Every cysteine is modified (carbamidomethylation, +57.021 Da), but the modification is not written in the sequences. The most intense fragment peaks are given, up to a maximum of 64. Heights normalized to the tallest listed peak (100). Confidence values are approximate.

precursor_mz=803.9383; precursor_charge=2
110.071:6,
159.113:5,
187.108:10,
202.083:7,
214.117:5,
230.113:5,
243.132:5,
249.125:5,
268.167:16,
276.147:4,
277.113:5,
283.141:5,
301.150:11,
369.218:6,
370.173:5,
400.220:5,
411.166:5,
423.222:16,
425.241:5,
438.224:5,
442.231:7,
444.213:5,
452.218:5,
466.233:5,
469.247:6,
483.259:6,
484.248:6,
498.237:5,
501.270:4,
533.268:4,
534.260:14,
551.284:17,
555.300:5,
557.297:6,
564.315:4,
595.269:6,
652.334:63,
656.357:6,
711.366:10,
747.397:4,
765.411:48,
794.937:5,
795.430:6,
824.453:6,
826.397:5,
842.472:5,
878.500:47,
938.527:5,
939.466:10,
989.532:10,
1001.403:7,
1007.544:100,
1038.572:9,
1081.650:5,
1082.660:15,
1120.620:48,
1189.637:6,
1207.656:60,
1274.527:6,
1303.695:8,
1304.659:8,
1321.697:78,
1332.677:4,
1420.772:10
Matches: {"VSVNSLELLTQFEK": "99%"}
Mods: none; Elemental formula: C72H119N17O24; Calculated mass: 1605.8614 Da; Intensity explained: 81%; Bonds covered: 10 of 13; Observed mass: 1605.862 Da; Order not shown by the fragments: V1-S2, F12-K14
Peak annotations:
* 423.222 = y3
* 551.284 = y4
* 652.334 = y5
* 765.411 = y6
* 878.500 = y7
* 1007.544 = y8
* 1120.620 = y9
* 1207.656 = y10
* 1321.697 = y11
* 1420.772 = y12
* 187.108 = b2
* 400.220 = b4
* 842.472 = b8
* 533.268 = y4-H2O
* 534.260 = y4-NH3
* 747.397 = y6-H2O
* 989.532 = y8-H2O
* 1189.637 = y10-H2O
* 1303.695 = y11-H2O
* 1304.659 = y11-NH3
* 268.167 = b3-H2O
* 469.247 = b5-H2O
* 711.366 = b7-H2O
* 824.453 = b8-H2O
* 938.527 = b9-NH3
* 1038.572 = b10-H2O
* 159.113 = a2
* 794.937 = prec-H2O(2+)
* 795.430 = prec-NH3(2+)
* 202.083 = NS internal
* 214.117 = VN internal
* 230.113 = TQ internal
* 243.132 = LE internal
* 283.141 = SVN-H2O internal
* 301.150 = SVN internal
* 444.213 = NSLE internal

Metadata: Organism(s): Sus scrofa domesticus. The study compares the proteome of fresh and frozen-thawed boar spermatozoa taken from the cauda epididymis and from the ejaculate of the same boars, which differ in how well they survive freezing. Four sperm sources (fresh and frozen-thawed, epididymal and ejaculated) were quantified by SWATH with three technical replicates each. Sample conditions: material: spermatozoa. The peptides result from digestion with trypsin. What were the spectra measured on? TripleTOF 5600.